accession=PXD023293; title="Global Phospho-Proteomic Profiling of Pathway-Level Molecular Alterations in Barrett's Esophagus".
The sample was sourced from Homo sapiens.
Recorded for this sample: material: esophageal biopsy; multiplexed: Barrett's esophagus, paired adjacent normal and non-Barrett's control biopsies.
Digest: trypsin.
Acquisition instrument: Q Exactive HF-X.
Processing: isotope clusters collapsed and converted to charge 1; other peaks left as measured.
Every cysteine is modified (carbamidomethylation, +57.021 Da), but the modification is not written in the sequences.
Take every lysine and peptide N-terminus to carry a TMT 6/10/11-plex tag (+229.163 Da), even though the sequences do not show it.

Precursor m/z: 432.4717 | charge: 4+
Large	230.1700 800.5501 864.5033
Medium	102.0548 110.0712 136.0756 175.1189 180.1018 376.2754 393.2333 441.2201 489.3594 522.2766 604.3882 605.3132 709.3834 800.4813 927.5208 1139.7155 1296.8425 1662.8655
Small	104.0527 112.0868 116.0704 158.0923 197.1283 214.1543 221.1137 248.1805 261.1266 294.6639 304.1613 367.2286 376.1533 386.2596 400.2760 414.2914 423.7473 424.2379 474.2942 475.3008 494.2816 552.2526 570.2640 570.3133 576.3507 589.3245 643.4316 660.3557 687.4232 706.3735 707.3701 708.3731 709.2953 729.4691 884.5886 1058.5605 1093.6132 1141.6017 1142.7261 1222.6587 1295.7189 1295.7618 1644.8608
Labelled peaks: y1 = 175.12 | y2 = 304.16 | y3 = 441.22 | y3^2 = 221.11 | y4 = 570.26 | y5 = 927.52 | y6 = 1058.56 | b1 = 393.23 | b2 = 522.28 | y1-NH3 = 158.09 | y4-H2O = 552.25 | y7-CH4SO = 1141.60 | b3-CH4SO = 605.31 | b5-CH4SO = 1093.61 | b6-CH4SO = 1222.66 | a2 = 494.28 | Imm-E = 102.05 | Imm-M = 104.05 | Imm-H = 110.07 | Imm-R-NH3 = 112.09 | Imm-Y = 136.08 | cleaved tag = 230.17
Call: YEM(+15.99)MKEHER [fairly high] or YEMM(+15.99)KEHER [very low]
The fragments leave the site open.
Mods: oxidation on M3
Formula: C68[13C]8H121N17[15N]2O22S2
Theoretical neutral mass: 1725.8584 Da
Mass error: -0.4 ppm
Backbone bonds with an ion: 8 of 8
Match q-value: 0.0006
Stretches of unproven order: none